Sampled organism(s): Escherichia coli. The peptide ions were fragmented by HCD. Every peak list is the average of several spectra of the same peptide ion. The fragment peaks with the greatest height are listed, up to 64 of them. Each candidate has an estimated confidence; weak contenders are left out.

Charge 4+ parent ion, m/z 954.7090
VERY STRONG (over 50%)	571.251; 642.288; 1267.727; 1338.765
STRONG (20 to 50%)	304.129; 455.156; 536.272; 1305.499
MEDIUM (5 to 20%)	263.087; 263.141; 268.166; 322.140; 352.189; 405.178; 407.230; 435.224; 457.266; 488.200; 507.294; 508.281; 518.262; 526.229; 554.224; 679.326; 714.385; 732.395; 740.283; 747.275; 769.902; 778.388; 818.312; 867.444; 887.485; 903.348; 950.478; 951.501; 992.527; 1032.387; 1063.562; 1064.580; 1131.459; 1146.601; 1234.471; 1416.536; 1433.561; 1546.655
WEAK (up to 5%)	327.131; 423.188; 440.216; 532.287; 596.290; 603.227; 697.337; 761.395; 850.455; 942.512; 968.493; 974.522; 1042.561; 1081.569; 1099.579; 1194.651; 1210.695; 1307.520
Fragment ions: 1234.47: y10 | 1305.50: y11 | 1433.56: y12 | 1546.66: y13 | 322.14: b3 | 435.22: b4 | 536.27: b5 | 732.40: b7 | 1042.56: b11 | 1099.58: b12 | 1416.54: y12-NH3 | 304.13: b3-H2O | 518.26: b5-H2O | 714.39: b7-H2O | 1081.57: b12-H2O | 407.23: a4 | 508.28: a5 | 457.27: int TLIE | 507.29: int PVPGGV
Best hit: ASYITPVPGGVGPMTVATLIENTLQAC[Carbamidomethyl]VEYHDPQ[Deamidated]GE
Chance of being right: 90%
Elemental formula: C167H259N41O57S2
Bonds covered: 10 of 35